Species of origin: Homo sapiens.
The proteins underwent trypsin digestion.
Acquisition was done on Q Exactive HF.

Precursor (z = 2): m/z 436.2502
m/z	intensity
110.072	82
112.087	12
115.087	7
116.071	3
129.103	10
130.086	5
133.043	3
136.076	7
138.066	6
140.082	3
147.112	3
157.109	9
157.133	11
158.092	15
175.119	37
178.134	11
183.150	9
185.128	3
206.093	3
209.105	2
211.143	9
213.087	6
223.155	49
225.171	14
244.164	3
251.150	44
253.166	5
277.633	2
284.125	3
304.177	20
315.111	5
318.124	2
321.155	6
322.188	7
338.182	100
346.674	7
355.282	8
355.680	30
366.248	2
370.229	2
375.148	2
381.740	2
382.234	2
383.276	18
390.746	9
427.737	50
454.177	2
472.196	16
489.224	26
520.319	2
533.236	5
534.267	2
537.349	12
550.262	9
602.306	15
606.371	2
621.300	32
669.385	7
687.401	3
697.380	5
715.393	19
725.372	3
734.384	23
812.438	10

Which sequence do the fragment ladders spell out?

The precursor sits at m/z 436.2502 with charge 2+, so the neutral mass is 870.486 Da.

Series: y; read from: C-terminus; start: water plus a proton (19.018):
y1 175.119: +156.101 = R
y? 489.224: +314.105 = unidentified residues
y? 602.306: +113.082 = L/I
y? 715.393: +113.087 = L/I
Subtract the last y ion from the whole peptide (MH+): 156.10 = R

b ions: N-terminus first, starting mass one proton (1.007):
b? 383.276: +382.269 = unidentified residues
b? 537.349: +154.073 = a gap (could be G + P, in either order)
b? 697.380: +160.031 = C(+57.02)
Delta (MH+ - H2O - last b): 156.10 = R

From these steps alone: RLL{154.073}C(+57.02)R. L = Leu or Ile.

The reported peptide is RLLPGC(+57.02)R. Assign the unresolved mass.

Gap 154.073 -> PG (154.074)
Its calculated mass is 870.486 Da, and the precursor gives 870.486.

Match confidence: very strong, 99%
Peak annotations: 112.087 -> R-NH3 immonium, 133.043 -> C(cam) immonium, 157.109 -> y_1-H2O, 158.092 -> y_1-NH3, 175.119 -> y_1, 253.166 -> b_2-NH3, 315.111 -> internal PGC(+57.02), 318.124 -> y_2-NH3, 355.282 -> a_3, 366.248 -> b_3-NH3, 375.148 -> y_3-NH3, 383.276 -> b_3, 427.737 -> precursor-NH3^2+, 472.196 -> y_4-NH3, 489.224 -> y_4, 520.319 -> b_5-NH3, 537.349 -> b_5, 602.306 -> y_5, 669.385 -> a_6, 697.380 -> b_6, 715.393 -> y_6
Likely interfering peptide: HLAPDYR [z=2] - 251.150 -> b_2, 322.188 -> b_3, 338.182 -> y_2, 534.267 -> b_5, 550.262 -> y_4, 621.300 -> y_5, 734.384 -> y_6